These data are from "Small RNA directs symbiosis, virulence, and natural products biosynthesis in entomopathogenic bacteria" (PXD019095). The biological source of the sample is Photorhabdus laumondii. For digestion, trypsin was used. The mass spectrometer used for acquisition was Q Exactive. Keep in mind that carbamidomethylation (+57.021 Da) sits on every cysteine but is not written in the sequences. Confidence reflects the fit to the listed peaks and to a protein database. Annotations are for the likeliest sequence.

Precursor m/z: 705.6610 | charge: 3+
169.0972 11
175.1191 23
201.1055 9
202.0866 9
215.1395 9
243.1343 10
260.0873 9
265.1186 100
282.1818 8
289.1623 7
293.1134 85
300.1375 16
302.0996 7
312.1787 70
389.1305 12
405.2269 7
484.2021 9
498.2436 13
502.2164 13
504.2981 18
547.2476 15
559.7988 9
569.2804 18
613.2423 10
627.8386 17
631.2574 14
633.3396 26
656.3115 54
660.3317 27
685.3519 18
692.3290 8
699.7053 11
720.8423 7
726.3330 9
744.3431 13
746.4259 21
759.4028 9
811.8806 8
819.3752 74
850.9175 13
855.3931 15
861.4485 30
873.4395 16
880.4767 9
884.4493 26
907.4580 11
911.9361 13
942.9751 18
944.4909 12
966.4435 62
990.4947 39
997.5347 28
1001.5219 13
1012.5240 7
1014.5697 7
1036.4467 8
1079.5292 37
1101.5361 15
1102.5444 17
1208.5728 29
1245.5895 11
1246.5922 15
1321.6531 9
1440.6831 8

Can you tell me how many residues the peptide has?
A total of 18 residues.

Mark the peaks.
175.1191 [y1], 312.1787 [y2], 498.2436 [y4], 569.2804 [y5], 656.3115 [y6], 819.3752 [y7], 966.4435 [y8], 1079.5292 [y9], 1208.5728 [y10], 1321.6531 [y11], 811.8806 [y14++], 855.3931 [y15++], 911.9361 [y16++], 293.1134 [b2], 1036.4467 [b9], 265.1186 [a2], 215.1395 [internal-EL-CO], 243.1343 [internal-EL], 260.0873 [internal-SGD], 302.0996 [internal-GDE], 389.1305 [internal-SGDE]

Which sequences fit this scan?
YELSGDELELFYSAADHR (0.99)
Apparently also in the isolation window: MPALFIGHGSPMNVLEENR/3 at m/z 704.69, with 289.1623 [y2], 300.1375 [b3], 547.2476 [y4], 660.3317 [y5], 759.4028 [y6], 873.4395 [y7], 1101.5361 [y9], 1245.5895 [y11]